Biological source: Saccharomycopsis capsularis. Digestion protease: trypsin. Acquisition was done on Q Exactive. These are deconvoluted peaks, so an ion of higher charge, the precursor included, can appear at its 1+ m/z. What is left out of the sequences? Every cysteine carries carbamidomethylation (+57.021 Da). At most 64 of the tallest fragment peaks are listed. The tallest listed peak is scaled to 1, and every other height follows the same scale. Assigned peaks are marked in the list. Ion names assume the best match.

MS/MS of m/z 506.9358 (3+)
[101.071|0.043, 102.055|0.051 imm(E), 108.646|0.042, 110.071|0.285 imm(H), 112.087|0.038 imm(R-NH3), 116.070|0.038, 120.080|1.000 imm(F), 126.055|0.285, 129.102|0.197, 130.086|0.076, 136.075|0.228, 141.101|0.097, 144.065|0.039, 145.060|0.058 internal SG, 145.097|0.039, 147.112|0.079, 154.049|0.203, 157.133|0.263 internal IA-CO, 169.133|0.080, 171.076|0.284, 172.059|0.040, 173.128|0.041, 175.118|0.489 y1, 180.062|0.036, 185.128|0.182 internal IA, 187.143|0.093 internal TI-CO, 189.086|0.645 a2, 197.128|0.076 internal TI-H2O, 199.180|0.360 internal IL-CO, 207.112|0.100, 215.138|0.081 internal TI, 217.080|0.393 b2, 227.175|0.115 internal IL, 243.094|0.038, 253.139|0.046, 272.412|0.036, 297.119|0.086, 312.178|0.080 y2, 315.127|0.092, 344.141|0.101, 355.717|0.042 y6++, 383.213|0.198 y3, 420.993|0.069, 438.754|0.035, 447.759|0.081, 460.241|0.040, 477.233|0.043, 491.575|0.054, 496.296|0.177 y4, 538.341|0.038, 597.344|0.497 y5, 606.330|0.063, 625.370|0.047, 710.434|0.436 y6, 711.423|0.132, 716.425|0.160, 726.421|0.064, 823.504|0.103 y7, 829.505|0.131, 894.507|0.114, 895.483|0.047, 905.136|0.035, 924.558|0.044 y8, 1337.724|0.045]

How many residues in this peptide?
Residues: 14.

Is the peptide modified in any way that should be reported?
No, there is none to report.

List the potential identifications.
1. SEFSGSTILTIAHR (0.99)